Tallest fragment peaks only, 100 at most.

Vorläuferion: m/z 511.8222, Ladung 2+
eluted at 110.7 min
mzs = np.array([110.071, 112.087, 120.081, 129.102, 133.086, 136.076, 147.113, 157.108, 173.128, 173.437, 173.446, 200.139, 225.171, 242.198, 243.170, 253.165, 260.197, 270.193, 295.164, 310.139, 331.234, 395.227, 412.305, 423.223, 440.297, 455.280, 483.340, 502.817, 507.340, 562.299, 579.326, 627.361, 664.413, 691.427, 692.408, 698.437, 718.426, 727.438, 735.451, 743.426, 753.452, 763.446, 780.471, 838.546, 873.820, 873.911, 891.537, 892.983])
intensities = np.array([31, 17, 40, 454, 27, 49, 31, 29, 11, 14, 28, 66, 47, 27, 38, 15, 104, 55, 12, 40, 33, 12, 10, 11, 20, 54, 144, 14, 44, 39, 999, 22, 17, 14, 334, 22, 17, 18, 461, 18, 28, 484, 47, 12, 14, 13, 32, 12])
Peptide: RIPPDIAKL
Certainty: 0.99
PTMs: none | Elemental formula: C47H83N13O12 | Error: +1.4 ppm | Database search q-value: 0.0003 | Organism: Homo sapiens | Precursor neutral mass: 1021.630 Da | Order not shown by the fragments: R1-I2, P3-D5
Fragment annotation:
112.087 → Imm-R-NH3
200.139 → internal-AK
242.198 → a2
243.170 → y2-NH3
253.165 → b2-NH3
260.197 → y2
270.193 → b2
310.139 → internal-PPD
331.234 → y3
423.223 → internal-IPPD
502.817 → precursor-H2O 2+
562.299 → b5-NH3
579.326 → b5
664.413 → a6
692.408 → b6
735.451 → a7
753.452 → y7
763.446 → b7
891.537 → b8

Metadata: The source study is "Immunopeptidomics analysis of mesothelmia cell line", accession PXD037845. Sampled organism(s): Homo sapiens. Sample preparation did not include digestion with a protease. Recorded on Orbitrap Fusion.